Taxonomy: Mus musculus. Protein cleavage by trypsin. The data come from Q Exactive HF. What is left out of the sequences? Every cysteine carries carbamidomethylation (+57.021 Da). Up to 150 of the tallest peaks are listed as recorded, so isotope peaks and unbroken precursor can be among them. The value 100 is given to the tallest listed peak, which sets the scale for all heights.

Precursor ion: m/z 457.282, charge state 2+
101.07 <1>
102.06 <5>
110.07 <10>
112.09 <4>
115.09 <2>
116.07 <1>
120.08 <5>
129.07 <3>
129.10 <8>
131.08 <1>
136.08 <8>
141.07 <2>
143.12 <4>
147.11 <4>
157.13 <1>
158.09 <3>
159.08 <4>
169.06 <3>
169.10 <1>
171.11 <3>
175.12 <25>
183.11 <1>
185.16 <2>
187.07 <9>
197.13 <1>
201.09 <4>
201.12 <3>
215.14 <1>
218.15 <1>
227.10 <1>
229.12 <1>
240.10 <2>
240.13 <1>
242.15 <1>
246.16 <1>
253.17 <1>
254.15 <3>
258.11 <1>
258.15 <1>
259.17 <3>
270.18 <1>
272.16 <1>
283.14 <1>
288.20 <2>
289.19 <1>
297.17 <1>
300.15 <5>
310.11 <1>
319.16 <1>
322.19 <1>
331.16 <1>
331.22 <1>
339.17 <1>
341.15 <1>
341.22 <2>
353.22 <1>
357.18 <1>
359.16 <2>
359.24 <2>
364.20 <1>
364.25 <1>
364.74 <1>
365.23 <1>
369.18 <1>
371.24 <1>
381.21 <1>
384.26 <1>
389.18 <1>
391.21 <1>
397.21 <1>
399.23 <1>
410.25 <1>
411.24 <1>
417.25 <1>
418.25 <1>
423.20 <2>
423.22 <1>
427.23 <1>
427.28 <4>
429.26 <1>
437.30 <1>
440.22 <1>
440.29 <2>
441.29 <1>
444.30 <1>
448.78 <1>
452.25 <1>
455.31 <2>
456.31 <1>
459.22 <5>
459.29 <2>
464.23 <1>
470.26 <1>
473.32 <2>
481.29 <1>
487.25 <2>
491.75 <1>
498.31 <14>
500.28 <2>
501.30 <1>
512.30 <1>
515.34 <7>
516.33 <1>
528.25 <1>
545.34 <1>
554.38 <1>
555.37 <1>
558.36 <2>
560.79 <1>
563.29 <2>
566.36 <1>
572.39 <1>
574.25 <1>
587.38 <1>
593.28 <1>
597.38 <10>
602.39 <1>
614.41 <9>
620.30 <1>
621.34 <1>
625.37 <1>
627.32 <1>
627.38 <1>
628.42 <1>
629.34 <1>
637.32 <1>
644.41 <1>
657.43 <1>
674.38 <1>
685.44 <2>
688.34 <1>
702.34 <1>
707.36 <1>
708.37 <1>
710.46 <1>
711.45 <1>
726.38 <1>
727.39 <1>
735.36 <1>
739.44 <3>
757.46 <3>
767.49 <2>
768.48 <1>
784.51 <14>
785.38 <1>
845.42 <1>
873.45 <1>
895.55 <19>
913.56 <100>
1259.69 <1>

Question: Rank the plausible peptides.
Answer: EGIVALRR - 0.99

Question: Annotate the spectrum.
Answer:
y(1) +R 175.12
y(2) +R 331.22
y(3) +L 444.30
y(4) +A 515.34
y(5) +V 614.41
y(6)++ +I 364.25
y(7) +G 784.51
b(2) +EG 187.07
b(3) +I 300.15
b(4) +V 399.23
b(5) +A 470.26
b(7) +LR 739.44
y(1)-NH3 158.09
y(3)-NH3 427.28
y(4)-NH3 498.31
y(5)-NH3 597.38
y(6)-NH3 710.46
y(7)-NH3 767.49
b(2)-H2O 169.06
b(4)-H2O 381.21
b(5)-H2O 452.25
a(1) 102.06
a(2) 159.08
a(3) 272.16
a(7) 711.45
parent 913.56
int GIV 270.18
int VALR 440.29
imm. R-NH3 112.09
y(7)-NH3 isotope 768.48